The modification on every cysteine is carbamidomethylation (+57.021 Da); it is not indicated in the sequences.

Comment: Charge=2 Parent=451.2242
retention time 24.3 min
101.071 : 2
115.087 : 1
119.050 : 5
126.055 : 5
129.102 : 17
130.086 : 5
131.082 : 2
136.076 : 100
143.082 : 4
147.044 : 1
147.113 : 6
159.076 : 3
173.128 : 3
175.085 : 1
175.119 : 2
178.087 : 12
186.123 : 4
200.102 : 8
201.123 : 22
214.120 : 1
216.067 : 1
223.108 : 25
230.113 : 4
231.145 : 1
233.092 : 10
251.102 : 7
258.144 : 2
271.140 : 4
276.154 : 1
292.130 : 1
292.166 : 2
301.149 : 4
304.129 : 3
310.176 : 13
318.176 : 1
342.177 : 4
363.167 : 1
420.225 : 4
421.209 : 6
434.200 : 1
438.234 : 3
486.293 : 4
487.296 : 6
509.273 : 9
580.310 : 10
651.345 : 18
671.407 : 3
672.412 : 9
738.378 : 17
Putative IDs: {"YSAAAQYK": "99%"}
Theoretical neutral mass: 900.4341 Da; From protein: Ribonuclease K6 (RNASE6, Q93091); Taxon: Homo sapiens; Stretches of unproven order: none
Ion assignments: [(101.071, "imm(Q)"), (115.087, "int AA-CO"), (129.102, "y1-H2O"), (130.086, "y1-NH3"), (131.082, "int SA-CO"), (136.076, "imm(Y)"), (143.082, "int AA"), (147.113, "y1"), (159.076, "int SA"), (200.102, "int AQ"), (214.120, "int AAA"), (223.108, "a2"), (230.113, "int SAA"), (233.092, "b2-H2O"), (251.102, "b2"), (271.140, "int AAQ"), (292.130, "int QY"), (292.166, "y2-H2O"), (301.149, "int SAAA"), (304.129, "b3-H2O"), (310.176, "y2"), (342.177, "int AAAQ"), (363.167, "int AQY"), (420.225, "y3-H2O"), (421.209, "y3-NH3"), (434.200, "int AAQY"), (438.234, "y3"), (509.273, "y4"), (580.310, "y5"), (651.345, "y6"), (738.378, "y7")]

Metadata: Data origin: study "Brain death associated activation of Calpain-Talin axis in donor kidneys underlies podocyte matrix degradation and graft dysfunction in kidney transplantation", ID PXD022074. organism=Homo sapiens. Conditions of this sample: run type: fraction series; material: kidney cortex biopsy, pooled; fraction: gel slice 21. Digestion was done with trypsin. MS used: Q Exactive HF.